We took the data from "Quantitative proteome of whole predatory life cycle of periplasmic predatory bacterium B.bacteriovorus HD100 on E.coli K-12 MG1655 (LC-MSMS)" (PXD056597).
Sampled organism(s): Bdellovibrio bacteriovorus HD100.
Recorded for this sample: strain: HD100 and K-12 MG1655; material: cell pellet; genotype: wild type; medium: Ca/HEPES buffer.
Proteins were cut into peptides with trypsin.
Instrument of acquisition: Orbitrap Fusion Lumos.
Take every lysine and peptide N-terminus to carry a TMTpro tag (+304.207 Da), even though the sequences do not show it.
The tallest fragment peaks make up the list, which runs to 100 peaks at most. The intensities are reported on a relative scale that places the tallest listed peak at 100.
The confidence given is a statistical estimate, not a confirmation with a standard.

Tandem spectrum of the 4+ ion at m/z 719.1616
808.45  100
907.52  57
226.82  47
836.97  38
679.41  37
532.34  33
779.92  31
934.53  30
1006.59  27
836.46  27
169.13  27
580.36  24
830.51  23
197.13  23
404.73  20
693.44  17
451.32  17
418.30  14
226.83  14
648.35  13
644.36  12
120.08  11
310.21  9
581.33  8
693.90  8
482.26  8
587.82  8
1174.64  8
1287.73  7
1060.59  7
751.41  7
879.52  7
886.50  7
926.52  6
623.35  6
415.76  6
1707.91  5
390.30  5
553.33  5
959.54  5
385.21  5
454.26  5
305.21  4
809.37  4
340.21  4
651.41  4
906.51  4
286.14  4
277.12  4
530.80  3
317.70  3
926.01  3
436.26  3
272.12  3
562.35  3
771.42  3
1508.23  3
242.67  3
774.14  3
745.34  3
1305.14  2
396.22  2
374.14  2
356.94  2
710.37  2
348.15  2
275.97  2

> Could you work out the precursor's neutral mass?
2872.617 Da, i.e. (m/z − 1.00728) × 4.

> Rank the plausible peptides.
INFEVVPVLGDVLNTEHLEK
Probability correct: 0.99

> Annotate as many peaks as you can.
808.45 b4, 907.52 b5, 836.97 y12(2+) isotope, 679.41 b3, 532.34 b2, 779.92 y11(2+), 934.53 y14(2+), 1006.59 b6, 836.46 y12(2+), 169.13 int. VP-CO, 580.36 y2, 830.51 y4, 197.13 int. VP, 693.44 y3, 451.32 y1, 418.30 b1, 644.36 y8(2+), 120.08 immonium F, 310.21 int. PVL, 581.33 int. PVLGDV, 693.90 y9(2+), 482.26 int. PVLGD, 587.82 y7(2+), 1174.64 y7, 1287.73 y8, 1060.59 y6, 751.41 y10(2+), 879.52 a5, 926.52 y14-NH3(2+) isotope, 623.35 y14(3+), 415.76 y4(2+), 390.30 a1, 959.54 y5, 385.21 int. VLGD, 305.21 tag ion, 651.41 a3, 286.14 int. LGD, 277.12 int. FE, 530.80 y6(2+), 926.01 y14-NH3(2+), 272.12 int. GDV, 562.35 y2-H2O, 771.42 y11-NH3(2+)

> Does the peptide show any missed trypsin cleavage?
None present.

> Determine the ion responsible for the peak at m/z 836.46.
What appears at m/z 836.46 is y12(2+), namely the last 12 residues (LGDVLNTEHLEK), charge 2+.

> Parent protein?
Nucleotide sugar epimerase/dehydratase (wbpM, Q6MMD5), residues 341 to 360.